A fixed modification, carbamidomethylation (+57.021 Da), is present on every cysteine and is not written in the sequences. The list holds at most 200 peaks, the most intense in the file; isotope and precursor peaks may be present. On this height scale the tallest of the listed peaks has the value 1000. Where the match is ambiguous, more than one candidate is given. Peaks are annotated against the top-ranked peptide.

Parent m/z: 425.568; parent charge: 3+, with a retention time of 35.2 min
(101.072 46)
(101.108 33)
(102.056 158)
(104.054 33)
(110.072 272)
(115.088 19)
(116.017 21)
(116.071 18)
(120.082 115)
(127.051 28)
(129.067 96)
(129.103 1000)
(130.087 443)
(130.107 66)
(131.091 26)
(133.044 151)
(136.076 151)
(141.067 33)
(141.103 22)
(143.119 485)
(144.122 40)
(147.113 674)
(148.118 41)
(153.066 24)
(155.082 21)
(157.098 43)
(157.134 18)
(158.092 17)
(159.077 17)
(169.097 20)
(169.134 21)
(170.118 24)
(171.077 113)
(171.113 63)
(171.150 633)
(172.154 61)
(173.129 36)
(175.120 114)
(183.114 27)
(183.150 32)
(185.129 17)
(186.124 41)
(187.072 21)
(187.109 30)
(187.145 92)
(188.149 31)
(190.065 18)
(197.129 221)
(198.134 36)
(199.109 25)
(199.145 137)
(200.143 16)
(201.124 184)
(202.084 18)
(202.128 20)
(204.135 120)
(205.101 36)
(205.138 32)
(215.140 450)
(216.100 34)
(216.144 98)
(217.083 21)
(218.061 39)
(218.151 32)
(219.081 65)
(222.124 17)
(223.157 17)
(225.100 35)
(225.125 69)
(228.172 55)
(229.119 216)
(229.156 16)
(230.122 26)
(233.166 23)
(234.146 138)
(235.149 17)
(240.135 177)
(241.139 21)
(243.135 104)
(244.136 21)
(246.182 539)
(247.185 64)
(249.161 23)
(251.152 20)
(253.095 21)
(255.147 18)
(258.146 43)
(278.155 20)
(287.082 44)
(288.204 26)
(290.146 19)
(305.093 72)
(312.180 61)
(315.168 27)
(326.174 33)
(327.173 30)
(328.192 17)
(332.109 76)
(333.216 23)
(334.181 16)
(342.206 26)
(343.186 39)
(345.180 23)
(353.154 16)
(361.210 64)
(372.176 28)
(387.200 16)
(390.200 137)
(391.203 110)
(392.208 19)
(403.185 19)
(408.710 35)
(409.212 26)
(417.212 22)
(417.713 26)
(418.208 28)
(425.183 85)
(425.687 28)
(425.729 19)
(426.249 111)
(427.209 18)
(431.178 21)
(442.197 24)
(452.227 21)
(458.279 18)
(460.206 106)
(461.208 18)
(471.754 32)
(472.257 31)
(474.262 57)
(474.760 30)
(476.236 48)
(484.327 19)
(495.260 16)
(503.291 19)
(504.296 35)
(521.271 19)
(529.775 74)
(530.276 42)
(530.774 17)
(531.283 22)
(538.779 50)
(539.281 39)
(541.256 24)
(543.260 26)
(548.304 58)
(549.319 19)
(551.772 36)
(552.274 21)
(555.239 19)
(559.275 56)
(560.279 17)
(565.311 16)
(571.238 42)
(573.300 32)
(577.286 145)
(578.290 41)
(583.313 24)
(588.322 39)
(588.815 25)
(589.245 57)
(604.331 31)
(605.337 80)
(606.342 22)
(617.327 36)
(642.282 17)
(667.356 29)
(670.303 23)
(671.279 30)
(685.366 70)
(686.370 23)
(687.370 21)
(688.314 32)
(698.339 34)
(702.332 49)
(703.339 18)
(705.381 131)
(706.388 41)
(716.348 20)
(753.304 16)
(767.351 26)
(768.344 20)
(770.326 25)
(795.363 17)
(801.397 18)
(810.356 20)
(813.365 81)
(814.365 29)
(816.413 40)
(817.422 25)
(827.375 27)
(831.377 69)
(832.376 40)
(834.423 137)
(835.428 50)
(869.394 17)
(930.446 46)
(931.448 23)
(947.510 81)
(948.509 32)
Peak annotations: y1 +K (147.113), y2 +V (246.182), y3 +D (361.210), y4 +D (476.236), y5 +T (577.286), y6 +K (705.381), y7 +E (834.423), y7++ (417.713), y8 +L (947.510), y8++ (474.262), y9++ +E (538.779), b2 +VV (199.145), b3 +E (328.192), y1-H2O (129.103), y1-NH3 (130.087), y2-H2O (228.172), y2-NH3 (229.156), y5-H2O (559.275), y7-H2O (816.413), y7-H2O++ (408.710), y9-H2O++ (529.775), a2 (171.150), int. TDD (332.109), int. VEL (342.206), int. KTD (345.180), int. ELE (372.176), int. TDDV (431.178), int. KTDD (460.206), K immonium (101.108), E immonium (102.056), y1-H2O iso1 (130.107), y1-NH3 iso1 (131.091), y1 iso1 (148.118), a2 iso1 (172.154), y2 iso1 (247.185), y7-H2O++ iso1 (409.212), int. KTDD iso1 (461.208), y8++ iso1 (474.760), y9-H2O++ iso1 (530.276), y9-H2O++ iso2 (530.774), y9++ iso1 (539.281), y5-H2O iso1 (560.279), y5 iso1 (578.290), y6 iso1 (706.388), y7-H2O iso1 (817.422), y7 iso1 (835.428), y8 iso1 (948.509)
Putative peptide: VVELEKTDDVK - very high, 99%
Elemental formula: C55H95N13O21 | Theoretical neutral mass: 1273.6765 Da | Matched intensity: 42% | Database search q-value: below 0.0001 | From protein: Large ribosomal subunit protein eL20 (RPL20B, A0A1D8PLC9)

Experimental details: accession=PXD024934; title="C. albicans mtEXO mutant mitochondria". Source species: Candida albicans. Sample conditions: material: isolated mitochondria; extract: FASP trypsin digest. Peptides were generated by digestion with trypsin. Instrument: LTQ Orbitrap Elite, HCD.